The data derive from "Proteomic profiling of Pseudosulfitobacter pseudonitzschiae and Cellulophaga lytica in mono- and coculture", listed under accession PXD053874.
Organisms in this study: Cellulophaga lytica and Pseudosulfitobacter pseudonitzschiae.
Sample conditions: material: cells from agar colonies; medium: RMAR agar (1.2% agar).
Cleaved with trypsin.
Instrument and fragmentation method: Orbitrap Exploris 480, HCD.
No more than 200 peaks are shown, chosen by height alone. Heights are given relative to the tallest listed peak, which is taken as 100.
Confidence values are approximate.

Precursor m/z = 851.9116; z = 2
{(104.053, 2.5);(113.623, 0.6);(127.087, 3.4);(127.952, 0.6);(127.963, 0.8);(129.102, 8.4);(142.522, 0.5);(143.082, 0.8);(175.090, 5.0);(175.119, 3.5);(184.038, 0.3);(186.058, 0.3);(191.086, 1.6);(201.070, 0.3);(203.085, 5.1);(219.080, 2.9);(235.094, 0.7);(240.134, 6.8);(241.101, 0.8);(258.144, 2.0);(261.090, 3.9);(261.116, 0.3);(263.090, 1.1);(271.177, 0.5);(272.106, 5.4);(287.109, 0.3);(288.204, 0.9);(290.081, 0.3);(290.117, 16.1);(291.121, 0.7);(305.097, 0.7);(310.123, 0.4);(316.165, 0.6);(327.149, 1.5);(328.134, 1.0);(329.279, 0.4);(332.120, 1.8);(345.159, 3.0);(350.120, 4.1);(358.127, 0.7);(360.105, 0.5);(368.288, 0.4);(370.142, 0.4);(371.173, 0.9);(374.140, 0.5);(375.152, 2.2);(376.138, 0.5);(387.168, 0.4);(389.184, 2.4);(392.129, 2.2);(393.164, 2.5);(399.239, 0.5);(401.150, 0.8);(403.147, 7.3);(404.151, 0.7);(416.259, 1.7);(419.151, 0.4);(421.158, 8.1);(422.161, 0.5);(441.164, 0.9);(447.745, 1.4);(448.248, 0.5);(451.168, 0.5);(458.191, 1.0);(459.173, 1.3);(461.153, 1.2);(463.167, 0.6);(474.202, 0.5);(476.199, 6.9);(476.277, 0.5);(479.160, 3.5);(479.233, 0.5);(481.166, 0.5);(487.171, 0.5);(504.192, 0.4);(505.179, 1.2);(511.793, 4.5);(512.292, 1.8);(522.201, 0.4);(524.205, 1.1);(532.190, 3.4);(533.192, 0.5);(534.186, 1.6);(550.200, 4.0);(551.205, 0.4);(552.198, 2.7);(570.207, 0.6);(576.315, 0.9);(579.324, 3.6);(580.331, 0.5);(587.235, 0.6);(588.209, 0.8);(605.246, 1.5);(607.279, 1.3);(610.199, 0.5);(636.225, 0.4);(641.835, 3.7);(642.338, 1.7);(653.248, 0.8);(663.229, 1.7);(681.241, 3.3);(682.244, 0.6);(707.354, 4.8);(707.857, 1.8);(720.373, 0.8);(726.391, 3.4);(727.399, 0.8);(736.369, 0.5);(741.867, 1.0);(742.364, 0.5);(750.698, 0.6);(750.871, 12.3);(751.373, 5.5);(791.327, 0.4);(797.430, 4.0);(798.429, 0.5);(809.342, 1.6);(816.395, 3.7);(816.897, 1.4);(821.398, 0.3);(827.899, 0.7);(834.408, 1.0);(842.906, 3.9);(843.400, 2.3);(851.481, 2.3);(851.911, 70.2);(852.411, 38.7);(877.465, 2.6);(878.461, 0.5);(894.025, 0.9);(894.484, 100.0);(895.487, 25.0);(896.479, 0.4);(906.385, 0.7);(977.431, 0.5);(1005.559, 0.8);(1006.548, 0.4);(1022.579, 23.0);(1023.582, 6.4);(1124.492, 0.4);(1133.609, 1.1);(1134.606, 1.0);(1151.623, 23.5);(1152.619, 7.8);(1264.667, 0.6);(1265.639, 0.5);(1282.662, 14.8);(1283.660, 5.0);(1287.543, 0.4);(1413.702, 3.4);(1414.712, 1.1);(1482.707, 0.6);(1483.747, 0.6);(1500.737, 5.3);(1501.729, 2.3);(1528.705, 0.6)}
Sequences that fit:
1. AMSMMEKPAFYQLR | 99%
Mods: none
Molecular formula: C75H119N19O20S3
Theoretical neutral mass: 1701.8041 Da
Precursor error: +2.7 ppm
From protein: Uncharacterized protein (Celly_3159, F0RE21)
Observed mass: 1701.809 Da
Residues whose order the peaks leave open: none
Interpreted peaks:
104.05 M immonium
175.09 a2
175.12 y1
191.09 internal MS-CO
201.07 internal MS-H2O
203.09 b2
219.08 internal MS
235.09 internal MM-CO
240.13 internal EK-H2O
258.14 internal EK
261.09 internal ME
263.09 internal MM
271.18 y2-NH3
272.11 b3-H2O
288.20 y2
290.12 b3
291.12 b3+i
316.17 internal PAF
350.12 internal MSM
371.17 internal MEK-H2O
389.18 internal MEK
392.13 internal MME
393.16 a4
399.24 y3-NH3
403.15 b4-H2O
404.15 b4-H2O+i
416.26 y3
421.16 b4
422.16 b4+i
447.75 y7^2
448.25 y7^2+i
479.16 internal SMME
511.79 y8^2
512.29 y8^2+i
524.21 a5
534.19 b5-H2O
552.20 b5
576.32 y9^2
579.32 y4
580.33 y4+i
641.84 y10^2
642.34 y10^2+i
653.25 a6
663.23 b6-H2O
681.24 b6
682.24 b6+i
707.35 y11^2
707.86 y11^2+i
720.37 internal PAFYQL
726.39 y5
727.40 y5+i
741.87 y12-H2O^2
742.36 y12-H2O^2+i
750.87 y12^2
751.37 y12^2+i
791.33 b7-H2O
797.43 y6
798.43 y6+i
809.34 b7
816.40 y13^2
816.90 y13^2+i
842.91 precursor-H2O^2
851.91 precursor^2
852.41 precursor^2+i
877.47 y7-NH3
878.46 y7-NH3+i
894.48 y7
895.49 y7+i
906.39 b8
977.43 b9
1005.56 y8-NH3
1022.58 y8
1023.58 y8+i
1124.49 b10
1133.61 y9-H2O
1134.61 y9-H2O+i
1151.62 y9
1152.62 y9+i
1265.64 y10-NH3
1282.66 y10
1283.66 y10+i
1413.70 y11
1414.71 y11+i
1500.74 y12
1501.73 y12+i
1528.71 b13